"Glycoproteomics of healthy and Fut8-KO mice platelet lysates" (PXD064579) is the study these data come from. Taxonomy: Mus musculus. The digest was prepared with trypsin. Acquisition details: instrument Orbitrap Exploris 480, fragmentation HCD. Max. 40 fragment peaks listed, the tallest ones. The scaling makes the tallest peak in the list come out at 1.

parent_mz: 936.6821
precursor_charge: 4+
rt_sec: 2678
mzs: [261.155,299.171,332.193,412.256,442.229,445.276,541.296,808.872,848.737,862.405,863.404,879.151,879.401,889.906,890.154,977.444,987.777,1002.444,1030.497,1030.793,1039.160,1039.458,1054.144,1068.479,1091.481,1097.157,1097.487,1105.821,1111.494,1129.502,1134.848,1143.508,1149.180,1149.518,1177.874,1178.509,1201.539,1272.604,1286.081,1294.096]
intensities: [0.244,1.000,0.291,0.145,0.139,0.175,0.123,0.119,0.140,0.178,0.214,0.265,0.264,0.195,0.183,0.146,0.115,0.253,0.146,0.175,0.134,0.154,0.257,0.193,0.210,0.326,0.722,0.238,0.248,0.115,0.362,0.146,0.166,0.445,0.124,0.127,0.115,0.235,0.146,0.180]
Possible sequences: not identified
Observed mass: 3742.699 Da